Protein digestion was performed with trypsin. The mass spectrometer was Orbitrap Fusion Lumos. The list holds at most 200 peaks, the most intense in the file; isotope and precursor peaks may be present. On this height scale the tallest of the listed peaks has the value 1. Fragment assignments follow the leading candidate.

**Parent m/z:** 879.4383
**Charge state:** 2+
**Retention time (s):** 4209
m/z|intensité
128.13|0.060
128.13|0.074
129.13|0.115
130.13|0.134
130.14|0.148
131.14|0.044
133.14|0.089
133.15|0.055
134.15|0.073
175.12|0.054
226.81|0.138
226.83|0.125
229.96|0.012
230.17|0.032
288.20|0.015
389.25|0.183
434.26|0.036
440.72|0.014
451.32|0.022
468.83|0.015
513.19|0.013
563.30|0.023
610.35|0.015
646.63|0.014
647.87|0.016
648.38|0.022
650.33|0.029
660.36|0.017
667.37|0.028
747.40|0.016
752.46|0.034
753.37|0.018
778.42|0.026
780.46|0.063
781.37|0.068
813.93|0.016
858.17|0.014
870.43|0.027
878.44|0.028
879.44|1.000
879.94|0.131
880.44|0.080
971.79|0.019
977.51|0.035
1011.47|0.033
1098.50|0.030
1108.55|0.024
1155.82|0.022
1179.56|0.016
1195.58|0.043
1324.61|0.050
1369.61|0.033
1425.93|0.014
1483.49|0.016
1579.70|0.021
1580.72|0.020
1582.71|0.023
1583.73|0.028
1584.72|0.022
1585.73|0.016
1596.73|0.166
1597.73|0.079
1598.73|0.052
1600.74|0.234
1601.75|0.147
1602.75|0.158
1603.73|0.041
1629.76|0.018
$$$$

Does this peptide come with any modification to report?
Yes, as follows: a TMTpro tag on the N-terminus.

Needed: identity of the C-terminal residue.
Residue: arginine (R).

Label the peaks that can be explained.
* 879.44 = precursor++
* 389.25 = y3
* 130.14 = reporter
* 130.13 = reporter
* 879.94 = precursor++ iso1
* 129.13 = reporter
* 133.14 = reporter
* 880.44 = precursor++ iso2
* 128.13 = reporter
* 134.15 = reporter
* 781.37 = b4
* 128.13 = reporter
* 133.15 = reporter
* 175.12 = y1
* 1324.61 = y12
* 131.14 = reporter
* 1195.58 = y11
* 434.26 = b1
* 977.51 = y9
* 1369.61 = b10
* 1011.47 = b6
* 1098.50 = b7
* 650.33 = b3
* 870.43 = precursor-H2O++
* 1108.55 = y10
* 563.30 = b2
* 753.37 = a4
* 660.36 = y6
* 747.40 = y7
* 1179.56 = b8-H2O
* 288.20 = y2

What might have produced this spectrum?
[+304.2071]-EESMVMSVGDTLR [secure, 99%]

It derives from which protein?
Uncharacterized protein (Bd2359, Q6MKM9), residues 25 to 37.